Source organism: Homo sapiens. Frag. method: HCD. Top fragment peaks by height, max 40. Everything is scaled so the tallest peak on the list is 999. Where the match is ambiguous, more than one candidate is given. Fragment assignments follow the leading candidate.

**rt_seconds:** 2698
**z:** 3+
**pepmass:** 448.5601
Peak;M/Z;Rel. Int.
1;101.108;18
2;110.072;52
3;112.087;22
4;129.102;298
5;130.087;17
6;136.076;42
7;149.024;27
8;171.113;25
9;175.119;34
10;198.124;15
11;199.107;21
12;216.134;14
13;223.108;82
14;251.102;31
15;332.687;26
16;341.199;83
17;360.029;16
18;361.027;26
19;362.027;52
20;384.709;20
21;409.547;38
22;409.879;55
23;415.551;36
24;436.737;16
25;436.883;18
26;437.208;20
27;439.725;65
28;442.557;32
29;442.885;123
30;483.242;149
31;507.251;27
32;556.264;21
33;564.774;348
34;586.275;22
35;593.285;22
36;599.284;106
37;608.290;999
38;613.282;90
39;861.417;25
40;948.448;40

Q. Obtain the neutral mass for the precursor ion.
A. 1342.658 Da, i.e. (m/z − 1.00728) × 3.

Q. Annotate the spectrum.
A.
a1	101.108
immonium R-NH3	112.087
immonium Y	136.076
y1	175.119
b2-H2O	198.124
b2-NH3	199.107
b2	216.134
SY-CO internal	223.108
SY internal	251.102
y9^2	439.725
precursor-H2O^3	442.557
precursor-NH3^3	442.885
y10^2	483.242
y5	507.251
y11-NH3^2	556.264
y11^2	564.774
y12-H2O^2	599.284
y12^2	608.290
y9-NH3	861.417
y10-NH3	948.448

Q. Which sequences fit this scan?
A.
- KSYSGGTRTSSGR (99%)

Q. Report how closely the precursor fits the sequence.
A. A theoretical m/z of 448.5603 puts the error at -0.3 ppm.

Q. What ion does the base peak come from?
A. The ion at m/z 608.290 is y12^2, corresponding to the last 12 residues (SYSGGTRTSSGR), charge 2+.

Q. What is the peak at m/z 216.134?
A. The identity of the m/z 216.134 peak is b2: the first 2 residues (KS), charge 1+.

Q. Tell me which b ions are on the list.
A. b2.